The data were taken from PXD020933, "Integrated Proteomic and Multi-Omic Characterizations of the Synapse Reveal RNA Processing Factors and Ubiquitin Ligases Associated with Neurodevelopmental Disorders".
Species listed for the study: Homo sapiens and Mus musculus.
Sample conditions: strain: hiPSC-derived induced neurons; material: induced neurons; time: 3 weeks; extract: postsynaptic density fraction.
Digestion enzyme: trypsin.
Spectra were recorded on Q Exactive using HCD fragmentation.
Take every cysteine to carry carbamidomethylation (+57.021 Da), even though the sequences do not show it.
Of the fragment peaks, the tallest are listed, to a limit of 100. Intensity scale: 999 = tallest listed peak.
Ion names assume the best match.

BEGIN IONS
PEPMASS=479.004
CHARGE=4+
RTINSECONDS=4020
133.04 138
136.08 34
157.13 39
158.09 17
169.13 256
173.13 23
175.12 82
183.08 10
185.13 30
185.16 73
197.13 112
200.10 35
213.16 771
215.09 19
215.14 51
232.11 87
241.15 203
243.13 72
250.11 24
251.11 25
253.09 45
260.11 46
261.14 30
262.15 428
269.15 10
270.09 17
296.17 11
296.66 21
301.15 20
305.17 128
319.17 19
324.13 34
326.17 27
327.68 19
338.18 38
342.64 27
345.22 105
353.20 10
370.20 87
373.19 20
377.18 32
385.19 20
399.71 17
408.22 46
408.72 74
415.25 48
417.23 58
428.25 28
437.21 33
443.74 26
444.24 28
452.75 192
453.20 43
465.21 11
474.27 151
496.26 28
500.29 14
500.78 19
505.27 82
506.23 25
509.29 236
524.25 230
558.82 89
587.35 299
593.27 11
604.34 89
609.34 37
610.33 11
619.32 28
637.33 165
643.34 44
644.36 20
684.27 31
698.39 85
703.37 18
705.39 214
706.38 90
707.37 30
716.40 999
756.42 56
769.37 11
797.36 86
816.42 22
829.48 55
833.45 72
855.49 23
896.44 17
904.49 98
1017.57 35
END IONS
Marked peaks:
133.04	immonium C(cam)
158.09	y1-NH3
173.13	a2
175.12	y1
262.15	y2
301.15	internal AQT
319.17	b6 2+
324.13	internal HDA
338.18	b3
353.20	y6 2+
373.19	internal LCV
377.18	y3
408.22	y7-H2O 2+
408.72	y7-NH3 2+
417.23	y7 2+
437.21	internal LHDA
443.74	y8-H2O 2+
444.24	internal TVKD
452.75	y8 2+
496.26	b9-H2O 2+
505.27	y4
506.23	b5-H2O
509.29	y9 2+
524.25	b5
558.82	y10 2+
604.34	y5
609.34	a6
619.32	b6-H2O
637.33	b6
705.39	y6
769.37	a7
797.36	b7
816.42	y7-NH3
833.45	y7
896.44	b8
904.49	y8
1017.57	y9
Proposed peptide: SLHDALCVLAQTVKDSR (confidence 0.99)
Chemical formula: C80H137N25O27S | Matched intensity: 39% | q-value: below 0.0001 | Protein: T-complex protein 1 subunit beta (CCT2, P78371)
Another precursor seems to contribute: ELELEGLR, 2+, precursor 479.76. Ions: b2 243.13, y3 345.22, y4 474.27, y5 587.35, y6 716.40, y7 829.48